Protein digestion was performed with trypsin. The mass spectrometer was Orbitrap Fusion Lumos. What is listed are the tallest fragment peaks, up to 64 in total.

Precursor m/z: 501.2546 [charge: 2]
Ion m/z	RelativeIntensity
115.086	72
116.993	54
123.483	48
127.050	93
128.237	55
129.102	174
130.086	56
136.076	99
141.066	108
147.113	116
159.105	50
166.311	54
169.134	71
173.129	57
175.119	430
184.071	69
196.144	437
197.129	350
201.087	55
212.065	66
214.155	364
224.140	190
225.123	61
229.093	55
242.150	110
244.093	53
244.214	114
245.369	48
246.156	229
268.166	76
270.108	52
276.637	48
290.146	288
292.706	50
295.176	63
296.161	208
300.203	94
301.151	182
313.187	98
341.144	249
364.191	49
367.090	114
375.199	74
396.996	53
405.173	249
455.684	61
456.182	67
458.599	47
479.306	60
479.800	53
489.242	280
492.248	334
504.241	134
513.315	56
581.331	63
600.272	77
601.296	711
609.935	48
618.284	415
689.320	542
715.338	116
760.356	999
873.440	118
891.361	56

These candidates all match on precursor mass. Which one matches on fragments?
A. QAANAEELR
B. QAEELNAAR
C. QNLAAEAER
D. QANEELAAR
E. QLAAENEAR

E: QLAAENEAR.

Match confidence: 0.99
Peak labels:
ion	m/z
y7	760.36
y6	689.32
y1	175.12
y5	618.28
a2	214.16
prec-H2O^2	492.25
y4	489.24
y2	246.16
b3-NH3	296.16
b2-H2O	224.14
y8	873.44
b2	242.15
b3	313.19
y5-H2O	600.27
y3	375.20
b3-H2O	295.18
b2-NH3	225.12
AE internal	201.09
EN internal	244.09